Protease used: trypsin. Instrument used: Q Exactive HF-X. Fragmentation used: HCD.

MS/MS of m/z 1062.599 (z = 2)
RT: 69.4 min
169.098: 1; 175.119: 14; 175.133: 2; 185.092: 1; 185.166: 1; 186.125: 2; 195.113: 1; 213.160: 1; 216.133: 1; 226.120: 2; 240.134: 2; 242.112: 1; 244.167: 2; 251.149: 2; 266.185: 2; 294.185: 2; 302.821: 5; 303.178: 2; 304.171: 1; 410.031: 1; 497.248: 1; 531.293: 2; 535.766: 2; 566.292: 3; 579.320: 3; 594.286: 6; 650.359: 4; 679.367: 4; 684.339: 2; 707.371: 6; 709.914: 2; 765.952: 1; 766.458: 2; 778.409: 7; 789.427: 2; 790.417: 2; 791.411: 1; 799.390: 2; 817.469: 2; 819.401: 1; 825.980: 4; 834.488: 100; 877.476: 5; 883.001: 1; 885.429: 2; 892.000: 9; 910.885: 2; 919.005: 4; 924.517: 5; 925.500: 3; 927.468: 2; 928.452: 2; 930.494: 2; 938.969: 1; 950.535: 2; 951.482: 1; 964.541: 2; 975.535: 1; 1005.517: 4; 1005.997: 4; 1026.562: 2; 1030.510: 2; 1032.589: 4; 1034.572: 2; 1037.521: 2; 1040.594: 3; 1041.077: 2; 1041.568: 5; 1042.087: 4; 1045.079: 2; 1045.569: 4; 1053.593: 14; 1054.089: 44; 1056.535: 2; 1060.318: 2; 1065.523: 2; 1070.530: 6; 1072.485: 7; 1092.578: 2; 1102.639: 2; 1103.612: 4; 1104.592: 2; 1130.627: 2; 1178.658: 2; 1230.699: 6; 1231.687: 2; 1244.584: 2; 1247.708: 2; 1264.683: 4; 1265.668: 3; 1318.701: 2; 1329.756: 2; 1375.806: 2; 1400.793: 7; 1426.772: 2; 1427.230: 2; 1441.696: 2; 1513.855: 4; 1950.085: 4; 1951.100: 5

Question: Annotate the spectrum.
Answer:
* 175.119 = y1
* 185.166 = a2
* 213.160 = b2
* 251.149 = internal HL
* 566.292 = a5
* 579.320 = y4
* 594.286 = b5
* 650.359 = y5
* 707.371 = b6
* 765.952 = y13++
* 766.458 = y13++ isotope
* 778.409 = b7
* 789.427 = y6-NH3
* 825.980 = y14-NH3++
* 834.488 = y14++
* 877.476 = b8
* 883.001 = y15-H2O++
* 892.000 = y15++
* 919.005 = b16++
* 975.535 = b17++
* 1005.517 = b9
* 1053.593 = p-H2O++
* 1054.089 = p-NH3++
* 1092.578 = b10
* 1102.639 = y9-NH3
* 1230.699 = y10-NH3
* 1247.708 = y10
* 1329.756 = y11-NH3
* 1400.793 = y12-NH3
* 1513.855 = y13-NH3
* 1950.085 = b17
* 1951.100 = b17 isotope

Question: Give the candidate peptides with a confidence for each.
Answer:
* LVEDHLAVQSLIRAYQIR, 99%

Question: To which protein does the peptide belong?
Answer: 2-oxoglutarate dehydrogenase complex component E1 (Ogdh, Q60597), residues 123 to 140 (shared; other genes: 1).

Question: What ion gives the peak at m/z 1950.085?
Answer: Identity of m/z 1950.085: b17 - the first 17 residues (LVEDHLAVQSLIRAYQI), charge 1+.